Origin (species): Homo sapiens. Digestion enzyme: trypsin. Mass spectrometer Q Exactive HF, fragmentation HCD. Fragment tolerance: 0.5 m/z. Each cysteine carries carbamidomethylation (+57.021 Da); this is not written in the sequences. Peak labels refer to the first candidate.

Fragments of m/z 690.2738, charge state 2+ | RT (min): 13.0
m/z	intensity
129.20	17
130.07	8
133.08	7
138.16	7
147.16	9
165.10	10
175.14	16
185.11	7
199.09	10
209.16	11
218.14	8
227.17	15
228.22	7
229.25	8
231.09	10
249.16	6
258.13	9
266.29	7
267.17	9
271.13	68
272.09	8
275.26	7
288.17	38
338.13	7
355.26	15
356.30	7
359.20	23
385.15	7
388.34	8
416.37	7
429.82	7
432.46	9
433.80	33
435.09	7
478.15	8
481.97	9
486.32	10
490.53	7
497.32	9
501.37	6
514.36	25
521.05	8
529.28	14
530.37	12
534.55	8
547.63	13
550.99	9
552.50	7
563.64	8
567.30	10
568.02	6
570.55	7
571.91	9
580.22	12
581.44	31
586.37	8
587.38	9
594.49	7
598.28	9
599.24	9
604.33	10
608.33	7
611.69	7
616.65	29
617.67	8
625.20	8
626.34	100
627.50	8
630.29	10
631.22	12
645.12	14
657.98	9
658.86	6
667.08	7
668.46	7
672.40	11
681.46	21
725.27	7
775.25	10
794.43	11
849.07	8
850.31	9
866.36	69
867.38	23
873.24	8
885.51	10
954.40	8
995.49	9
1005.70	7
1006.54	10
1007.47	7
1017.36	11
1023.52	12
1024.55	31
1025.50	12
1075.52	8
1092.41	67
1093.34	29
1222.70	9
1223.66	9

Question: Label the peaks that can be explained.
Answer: 175.14 = y1+, 271.13 = b2-NH3+, 288.17 = b2+, 433.80 = y7++, 478.15 = y3-NH3+, 486.32 = a4+, 497.32 = b4-NH3+, 514.36 = b4+, 668.46 = b6+, 681.46 = p-H2O++, 725.27 = b7+, 866.36 = y7+, 885.51 = b8+, 995.49 = y8+, 1092.41 = y9+, 1093.34 = y9+ iso1

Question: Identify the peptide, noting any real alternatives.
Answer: MRPEPGGCCCR
Reliability: 0.99

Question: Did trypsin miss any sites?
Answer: The peptide contains none.